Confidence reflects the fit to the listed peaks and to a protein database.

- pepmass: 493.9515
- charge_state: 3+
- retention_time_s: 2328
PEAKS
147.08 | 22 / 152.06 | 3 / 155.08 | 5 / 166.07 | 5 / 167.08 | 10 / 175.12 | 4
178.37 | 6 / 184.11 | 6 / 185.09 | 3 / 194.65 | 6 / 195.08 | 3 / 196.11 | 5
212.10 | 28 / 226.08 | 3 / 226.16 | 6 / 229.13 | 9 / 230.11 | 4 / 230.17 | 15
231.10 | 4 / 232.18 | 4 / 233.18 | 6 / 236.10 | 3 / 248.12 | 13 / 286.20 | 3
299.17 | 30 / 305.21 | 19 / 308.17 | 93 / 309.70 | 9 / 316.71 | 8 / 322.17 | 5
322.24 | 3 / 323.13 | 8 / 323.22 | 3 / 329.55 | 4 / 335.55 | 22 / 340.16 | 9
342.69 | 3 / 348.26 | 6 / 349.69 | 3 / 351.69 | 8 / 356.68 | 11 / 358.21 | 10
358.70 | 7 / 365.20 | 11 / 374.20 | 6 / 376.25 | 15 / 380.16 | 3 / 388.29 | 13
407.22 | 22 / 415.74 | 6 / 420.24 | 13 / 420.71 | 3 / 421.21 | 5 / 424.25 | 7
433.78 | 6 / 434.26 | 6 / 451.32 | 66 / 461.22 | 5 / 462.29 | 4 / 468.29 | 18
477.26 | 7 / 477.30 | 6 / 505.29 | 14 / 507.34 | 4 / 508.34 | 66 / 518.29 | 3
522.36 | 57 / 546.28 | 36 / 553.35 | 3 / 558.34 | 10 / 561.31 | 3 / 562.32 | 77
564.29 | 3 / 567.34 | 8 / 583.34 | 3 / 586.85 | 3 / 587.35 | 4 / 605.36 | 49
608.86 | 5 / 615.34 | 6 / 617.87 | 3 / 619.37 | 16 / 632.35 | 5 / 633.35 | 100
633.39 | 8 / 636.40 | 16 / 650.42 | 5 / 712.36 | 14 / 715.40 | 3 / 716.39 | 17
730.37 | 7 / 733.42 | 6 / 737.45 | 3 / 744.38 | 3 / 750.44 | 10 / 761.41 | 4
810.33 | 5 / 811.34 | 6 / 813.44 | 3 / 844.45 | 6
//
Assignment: [+304.2071]-AEGAPNQGK[+304.2071], 99%
Mods: a TMTpro tag on the N-terminus and a TMTpro tag on K9
Theoretical neutral mass: 1478.8338 Da
Error: -0.8 ppm
Matched intensity: 40%
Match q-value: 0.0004
Taxon: Mus musculus
Measured neutral mass: 1478.833 Da
Residues the ladder does not order: none
Fragment ions: 226.16 is y1++, 305.21 is cleaved tag, 340.16 is internal PNQ, 348.26 is a1, 376.25 is b1, 415.74 is y5-NH3++, 424.25 is y5++, 451.32 is y1, 477.30 is a2, 505.29 is b2, 508.34 is y2, 562.32 is b3, 605.36 is a4, 615.34 is b4-H2O, 619.37 is y3-NH3, 633.35 is b4, 636.40 is y3, 733.42 is y4-NH3, 750.44 is y4, 844.45 is b6

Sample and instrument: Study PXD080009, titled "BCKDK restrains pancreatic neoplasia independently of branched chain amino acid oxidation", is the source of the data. The sample was taken from Mus musculus. Digested with trypsin. Instrument: Orbitrap Fusion Lumos (fragmentation by HCD).